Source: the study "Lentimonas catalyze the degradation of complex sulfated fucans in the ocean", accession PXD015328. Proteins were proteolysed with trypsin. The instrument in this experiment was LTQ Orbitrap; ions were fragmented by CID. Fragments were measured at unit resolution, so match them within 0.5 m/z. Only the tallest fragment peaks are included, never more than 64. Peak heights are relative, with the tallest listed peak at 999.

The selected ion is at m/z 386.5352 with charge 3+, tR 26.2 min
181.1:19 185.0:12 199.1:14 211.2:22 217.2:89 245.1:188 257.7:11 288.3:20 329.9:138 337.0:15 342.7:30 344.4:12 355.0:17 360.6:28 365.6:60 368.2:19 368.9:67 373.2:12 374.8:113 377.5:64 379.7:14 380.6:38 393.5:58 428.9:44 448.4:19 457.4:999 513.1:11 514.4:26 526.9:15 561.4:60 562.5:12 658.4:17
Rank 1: DEGATGIGGRPK
Estimated confidence: very high, 99%
Formula: C47H80N16O18 | Theoretical neutral mass: 1156.5836 Da | Precursor error: +0.1 ppm | Matched intensity: 64% | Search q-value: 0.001 | Stretches of unproven order: D1-E2, T5-I7, G8-K12
Fragment matches:
514.4 → y5
393.5 → y8(2+)
428.9 → y9(2+)
245.1 → b2
217.2 → a2
457.4 → y4 or y10(2+)
380.6 → parent-18(3+)